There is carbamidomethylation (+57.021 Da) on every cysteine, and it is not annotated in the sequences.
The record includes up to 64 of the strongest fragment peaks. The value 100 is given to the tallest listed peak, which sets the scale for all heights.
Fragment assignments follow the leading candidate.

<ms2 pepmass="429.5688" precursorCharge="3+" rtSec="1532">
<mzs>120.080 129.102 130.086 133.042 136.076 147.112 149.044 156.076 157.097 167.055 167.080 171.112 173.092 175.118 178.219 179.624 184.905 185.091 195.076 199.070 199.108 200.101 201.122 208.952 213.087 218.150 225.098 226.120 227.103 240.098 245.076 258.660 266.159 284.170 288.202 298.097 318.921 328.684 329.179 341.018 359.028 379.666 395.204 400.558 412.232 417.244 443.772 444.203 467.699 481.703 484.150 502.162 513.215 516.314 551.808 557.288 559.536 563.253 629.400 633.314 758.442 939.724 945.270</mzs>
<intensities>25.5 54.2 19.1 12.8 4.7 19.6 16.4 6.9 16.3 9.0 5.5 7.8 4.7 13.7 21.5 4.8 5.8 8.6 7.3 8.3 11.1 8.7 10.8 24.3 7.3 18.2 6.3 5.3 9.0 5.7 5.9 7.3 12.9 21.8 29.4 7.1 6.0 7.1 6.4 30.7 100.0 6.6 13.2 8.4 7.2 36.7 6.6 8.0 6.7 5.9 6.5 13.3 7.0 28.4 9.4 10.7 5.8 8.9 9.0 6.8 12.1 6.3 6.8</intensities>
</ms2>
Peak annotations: 129.102 y1-H2O | 417.244 y4 | 516.314 y5 | 147.112 y1 | 130.086 y1-NH3 | 218.150 y2 | 157.097 a2 | 758.442 y7 | 201.122 y2-NH3 | 551.808 y10 2+ | 629.400 y6 | 185.091 b2 | 400.558 y11 3+ | 258.660 y5 2+ | 443.772 y8 2+ | 329.179 y3-NH3 | 167.080 b2-H2O
What it could be:
  SPTDKELVAQAK - 99%
PTMs: none; Elemental formula: C55H95N15O20; Theoretical neutral mass: 1285.6878 Da; Intensity explained: 33%; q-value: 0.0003; Source protein: Bcl-2-related ovarian killer protein (BOK, Q9UMX3); Position in protein: 21-32; Measured neutral mass: 1285.685 Da

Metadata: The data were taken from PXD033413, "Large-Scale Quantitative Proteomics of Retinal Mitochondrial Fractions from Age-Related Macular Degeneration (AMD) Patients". The analysed material came from Homo sapiens. Sample details: material: retinal pigment epithelium, organelle-enriched fraction; clinical group: early AMD (Minnesota Grading System stage 2). Digestion protease: trypsin. These spectra were measured on Orbitrap Fusion Lumos.